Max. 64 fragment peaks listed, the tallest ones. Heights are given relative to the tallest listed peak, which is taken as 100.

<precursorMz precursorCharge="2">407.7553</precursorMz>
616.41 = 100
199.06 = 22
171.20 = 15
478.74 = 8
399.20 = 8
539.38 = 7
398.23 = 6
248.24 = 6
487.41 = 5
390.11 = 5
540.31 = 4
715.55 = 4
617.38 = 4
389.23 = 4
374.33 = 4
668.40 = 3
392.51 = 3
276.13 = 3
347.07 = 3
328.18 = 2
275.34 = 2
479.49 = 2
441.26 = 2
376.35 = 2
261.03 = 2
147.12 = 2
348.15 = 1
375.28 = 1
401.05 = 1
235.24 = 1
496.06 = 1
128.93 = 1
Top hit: VVELVQK (95%)
Elemental formula: C37H67N9O11; Precursor mass error: +0.1 ppm
Fragment ions:
  147.12 y1
  171.20 a2
  199.06 b2
  275.34 y2
  328.18 b3
  374.33 y3
  441.26 b4
  487.41 y4
  616.41 y5
  617.38 y5 iso1
  668.40 b6
  715.55 y6

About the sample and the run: Experimental condition: organism: Lentimonas sp; material: cells; extract: soluble proteins, in-gel tryptic digest. Protein digestion was performed with trypsin. The measurements used LTQ Orbitrap as the mass spectrometer and CID for fragmentation. Low-resolution MS/MS; allow 0.5 m/z on fragment masses.